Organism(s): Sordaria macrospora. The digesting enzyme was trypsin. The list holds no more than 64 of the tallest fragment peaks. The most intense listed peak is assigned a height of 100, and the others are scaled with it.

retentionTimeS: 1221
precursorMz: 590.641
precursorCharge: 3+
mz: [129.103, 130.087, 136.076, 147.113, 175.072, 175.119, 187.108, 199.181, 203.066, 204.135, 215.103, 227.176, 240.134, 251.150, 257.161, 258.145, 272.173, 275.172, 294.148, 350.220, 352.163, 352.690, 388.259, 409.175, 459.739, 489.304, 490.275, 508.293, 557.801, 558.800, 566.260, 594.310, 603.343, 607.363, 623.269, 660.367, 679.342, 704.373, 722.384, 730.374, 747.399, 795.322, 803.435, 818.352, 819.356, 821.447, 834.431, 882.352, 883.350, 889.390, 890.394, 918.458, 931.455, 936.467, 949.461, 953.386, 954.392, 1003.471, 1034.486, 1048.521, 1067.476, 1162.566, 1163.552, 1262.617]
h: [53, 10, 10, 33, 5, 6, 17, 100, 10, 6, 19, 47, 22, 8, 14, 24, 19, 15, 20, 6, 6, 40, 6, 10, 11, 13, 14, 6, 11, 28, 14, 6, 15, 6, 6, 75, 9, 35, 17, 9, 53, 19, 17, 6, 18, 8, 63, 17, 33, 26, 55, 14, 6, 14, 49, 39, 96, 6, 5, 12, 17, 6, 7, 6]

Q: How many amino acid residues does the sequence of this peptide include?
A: It has 16 residues.

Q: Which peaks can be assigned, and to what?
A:
  147.11 y_1 +K
  275.17 y_2 +Q
  388.26 y_3 +L
  489.30 y_4 +T
  603.34 y_5 +N
  660.37 y_6 +G
  747.40 y_7 +S
  834.43 y_8 +S
  949.46 y_9 +D
  1048.52 y_10 +V
  1163.55 y_11 +D
  1262.62 y_12 +V
  258.15 b_2 +EK
  508.29 b_4 +IH
  607.36 b_5 +V
  722.38 b_6 +D
  821.45 b_7 +V
  936.47 b_8 +D
  129.10 y_1-18
  130.09 y_1-17
  257.16 y_2-18
  730.37 y_7-17
  931.46 y_9-18
  240.13 b_2-18
  490.28 b_4-18
  704.37 b_6-18
  352.69 b_6-18^2
  803.44 b_7-18
  918.46 b_8-18
  459.74 b_8-18^2
  175.07 SS internal
  187.11 VD-28 internal
  203.07 DS internal
  215.10 VD internal
  251.15 IH internal
  350.22 IHV internal
  352.16 HVD internal

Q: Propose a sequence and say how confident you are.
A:
1. EKIHVDVDSSGNTLQK, 99%